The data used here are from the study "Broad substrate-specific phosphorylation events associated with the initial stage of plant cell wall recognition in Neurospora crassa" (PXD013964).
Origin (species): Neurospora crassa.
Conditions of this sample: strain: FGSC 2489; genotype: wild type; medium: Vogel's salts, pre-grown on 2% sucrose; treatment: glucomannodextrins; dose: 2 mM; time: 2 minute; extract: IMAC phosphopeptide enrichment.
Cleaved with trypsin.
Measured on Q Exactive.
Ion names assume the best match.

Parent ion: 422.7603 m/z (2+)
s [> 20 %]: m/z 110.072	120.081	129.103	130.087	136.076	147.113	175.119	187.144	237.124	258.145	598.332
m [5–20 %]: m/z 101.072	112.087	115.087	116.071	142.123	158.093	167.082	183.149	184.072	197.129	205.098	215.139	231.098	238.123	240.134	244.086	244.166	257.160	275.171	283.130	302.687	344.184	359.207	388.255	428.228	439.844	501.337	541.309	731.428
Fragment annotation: Q immonium (101.072), y1-H2O (129.103), y1-NH3 (130.087), y1 (147.113), a2 (187.144), b2-H2O (197.129), b2 (215.139), y2-H2O (257.160), y2-NH3 (258.145), y2 (275.171), b3 (344.184), y3 (388.255), y4 (501.337), y6 (731.428)
Possible identities: {"ITELLQK": 0.99}
Mods: none
Chemical formula: C38H69N9O12
Monoisotopic mass: 843.5066 Da
Precursor mass error: -0.6 ppm
Share of listed intensity explained: 33%
Cleavages seen: 6 of 6
Protein match: Curved DNA-binding protein (NCU00422, U9W548)
Protein's organism: Neurospora crassa
Order not fixed by the main ion series: none